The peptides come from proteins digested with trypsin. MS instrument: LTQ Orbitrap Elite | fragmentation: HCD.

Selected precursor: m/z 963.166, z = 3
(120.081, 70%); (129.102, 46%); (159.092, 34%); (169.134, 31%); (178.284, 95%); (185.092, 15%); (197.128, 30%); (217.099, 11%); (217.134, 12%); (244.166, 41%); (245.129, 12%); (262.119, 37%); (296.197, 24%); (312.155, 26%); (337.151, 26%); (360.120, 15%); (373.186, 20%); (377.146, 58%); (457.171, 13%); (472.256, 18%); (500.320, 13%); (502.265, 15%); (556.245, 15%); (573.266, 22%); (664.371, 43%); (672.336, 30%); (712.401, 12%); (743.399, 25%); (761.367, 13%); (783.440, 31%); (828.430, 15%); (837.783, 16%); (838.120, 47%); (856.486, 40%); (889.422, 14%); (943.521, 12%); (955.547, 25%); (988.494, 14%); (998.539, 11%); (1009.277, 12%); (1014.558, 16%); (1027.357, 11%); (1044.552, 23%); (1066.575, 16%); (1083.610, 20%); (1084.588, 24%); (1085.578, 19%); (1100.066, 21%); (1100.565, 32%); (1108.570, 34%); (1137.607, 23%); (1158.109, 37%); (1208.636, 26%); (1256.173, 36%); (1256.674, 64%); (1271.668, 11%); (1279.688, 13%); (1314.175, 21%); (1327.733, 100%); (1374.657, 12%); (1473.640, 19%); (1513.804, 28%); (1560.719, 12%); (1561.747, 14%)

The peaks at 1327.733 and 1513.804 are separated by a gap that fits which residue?
Gap 186.071: tryptophan (W), residue mass 186.079.

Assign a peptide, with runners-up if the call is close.
FNDPVVQSDMKLWPFQVINEAGKPK
Est. probability: 99%

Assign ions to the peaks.
244.166 y2; 500.320 y5; 743.399 y7; 856.486 y8; 955.547 y9; 1083.610 y10; 1327.733 y12; 664.371 y12(2+); 1513.804 y13; 943.521 y16(2+); 1044.552 y18(2+); 1108.570 y19(2+); 1158.109 y20(2+); 1256.173 y22(2+); 837.783 y22(3+); 262.119 b2; 377.146 b3; 573.266 b5; 672.336 b6; 1374.657 b12; 129.102 y1-H2O; 1066.575 y10-NH3; 1100.066 y19-NH3(2+); 360.120 b3-NH3; 457.171 b4-NH3; 556.245 b5-NH3; 169.134 int(PV-CO); 197.128 int(PV); 217.134 int(PF-CO); 245.129 int(PF); 296.197 int(PVV); 312.155 int(DPV); 373.186 int(PFQ); 472.256 int(PFQV); 120.081 imm. F; 159.092 imm. W; 838.120 y22(3+) isotope; 1100.565 y19-NH3(2+) isotope; 1256.674 y22(2+) isotope